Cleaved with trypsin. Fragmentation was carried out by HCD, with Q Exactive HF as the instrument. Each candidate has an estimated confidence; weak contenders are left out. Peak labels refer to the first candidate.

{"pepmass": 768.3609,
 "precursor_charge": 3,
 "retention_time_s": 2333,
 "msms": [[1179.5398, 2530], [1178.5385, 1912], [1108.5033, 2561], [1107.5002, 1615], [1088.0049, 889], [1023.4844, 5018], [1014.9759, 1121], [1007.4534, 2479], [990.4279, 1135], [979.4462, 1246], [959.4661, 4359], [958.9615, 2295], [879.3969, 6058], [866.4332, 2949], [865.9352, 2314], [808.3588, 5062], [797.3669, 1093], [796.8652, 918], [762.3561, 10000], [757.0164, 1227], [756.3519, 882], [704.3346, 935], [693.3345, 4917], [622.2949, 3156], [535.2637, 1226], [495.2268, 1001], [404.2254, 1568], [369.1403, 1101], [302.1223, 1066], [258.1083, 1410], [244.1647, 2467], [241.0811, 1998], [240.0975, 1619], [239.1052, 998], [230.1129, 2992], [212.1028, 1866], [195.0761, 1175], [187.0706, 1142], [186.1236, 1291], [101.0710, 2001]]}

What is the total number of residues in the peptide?
It contains 22 residues.

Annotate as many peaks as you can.
101.0710 [a1+] | 187.0706 [internal EG] | 230.1129 [a2+] | 240.0975 [b2-H2O+] | 241.0811 [b2-NH3+] | 258.1083 [b2+] | 369.1403 [b3-H2O+] | 404.2254 [y4+] | 495.2268 [y10-H2O++] | 535.2637 [y5+] | 622.2949 [y6+] | 693.3345 [y7+] | 762.3561 [prec-H2O+++] | 796.8652 [b15-H2O++] | 797.3669 [b15-NH3++] | 808.3588 [y8+] | 865.9352 [y17++] | 866.4332 [y17++ isotope] | 879.3969 [y9+] | 958.9615 [y19++] | 959.4661 [y19++ isotope] | 979.4462 [b9-NH3+] | 990.4279 [y10-NH3+] | 1007.4534 [y10+] | 1014.9759 [y20-NH3++] | 1023.4844 [y20++] | 1088.0049 [y21++] | 1107.5002 [b10-NH3+] | 1108.5033 [y11+] | 1178.5385 [b11-NH3+] | 1179.5398 [y12+]

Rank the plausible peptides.
QEEGEGRPLQATQADASMGATR (prob. 99%)

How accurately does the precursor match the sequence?
Against the calculated m/z of 768.3609, the error is 0.0 ppm.

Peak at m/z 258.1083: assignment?
m/z 258.1083 is labelled b2+, which refers to the first 2 residues (QE), charge 1+.